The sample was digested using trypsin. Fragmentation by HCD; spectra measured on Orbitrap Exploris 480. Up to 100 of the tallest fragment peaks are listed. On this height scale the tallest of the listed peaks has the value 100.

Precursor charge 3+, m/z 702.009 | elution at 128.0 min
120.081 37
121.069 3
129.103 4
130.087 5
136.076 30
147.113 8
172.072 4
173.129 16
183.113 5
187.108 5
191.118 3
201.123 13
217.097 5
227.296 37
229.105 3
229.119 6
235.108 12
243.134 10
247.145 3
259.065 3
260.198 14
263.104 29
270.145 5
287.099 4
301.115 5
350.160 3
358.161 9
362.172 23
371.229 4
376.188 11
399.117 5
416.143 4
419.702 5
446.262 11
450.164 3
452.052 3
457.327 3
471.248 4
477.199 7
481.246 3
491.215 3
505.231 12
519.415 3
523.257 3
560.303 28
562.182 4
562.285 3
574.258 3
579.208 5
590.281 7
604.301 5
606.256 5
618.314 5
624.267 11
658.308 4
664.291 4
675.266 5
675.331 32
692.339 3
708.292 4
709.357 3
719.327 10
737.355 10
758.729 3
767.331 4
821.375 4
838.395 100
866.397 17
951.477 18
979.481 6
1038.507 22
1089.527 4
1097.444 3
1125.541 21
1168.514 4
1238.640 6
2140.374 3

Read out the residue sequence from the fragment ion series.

The 3+ precursor ion, m/z 702.009, has neutral mass 2103.005 Da.

The y series is read from the C-terminus and starts from water plus a proton (19.018):
y1 147.113: +128.095 = K
y2 260.198: +113.085 = L/I
y? 446.262: +186.064 = a gap (could be W, or A + D, or E + G, in either order)
y? 560.303: +114.041 = N
y? 675.331: +115.028 = D
y? 838.395: +163.064 = Y
y? 951.477: +113.082 = L/I
y? 1038.507: +87.030 = S
y? 1125.541: +87.034 = S
y? 1238.640: +113.099 = L/I
MH+ - last y ion: 865.37 = a stretch of undetermined residues

b series, N-terminal residue first, counted from a proton (1.007):
b2 263.104: +262.097 = a gap (could be C(+45.99) + L/I, or D + F, or M + M, in either order)
b3 362.172: +99.068 = V
b5 624.267: +262.095 = a gap (could be C(+45.99) + L/I, or D + F, or M + M, in either order)
b6 737.355: +113.088 = L/I
b7 866.397: +129.042 = E
b8 979.481: +113.084 = L/I

These steps get as far as <262.097>V<262.095>LELSSLYDN<186.064>LK, leaving the gaps open. L stands for leucine or isoleucine, which have the same mass.

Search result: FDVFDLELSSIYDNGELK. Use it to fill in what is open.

262.097 = FD (calculated 262.095)
262.095 = FD (calculated 262.095)
186.064 = GE (calculated 186.064)
The peptide's calculated mass is 2103.005 Da.

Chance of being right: 99%
Peak identities: 147.113 y1; 260.198 y2; 446.262 y4; 560.303 y5; 675.331 y6; 838.395 y7; 419.702 y7++; 951.477 y8; 1038.507 y9; 1125.541 y10; 1238.640 y11; 263.104 b2; 362.172 b3; 624.267 b5; 737.355 b6; 866.397 b7; 979.481 b8; 129.103 y1-H2O; 130.087 y1-NH3; 371.229 y3-H2O; 658.308 y6-NH3; 821.375 y7-NH3; 606.256 b5-H2O; 235.108 a2; 709.357 a6; 172.072 int NG; 173.129 int LS-CO; 183.113 int LS-H2O; 201.123 int LS; 229.119 int DL; 243.134 int LE; 247.145 int VF; 287.099 int DNG; 301.115 int NGE; 358.161 int DLE; 376.188 int FDL; 416.143 int DNGE; 450.164 int YDNG; 471.248 int DLEL; 477.199 int DVFD; 505.231 int FDLE; 120.081 immonium F; 136.076 immonium Y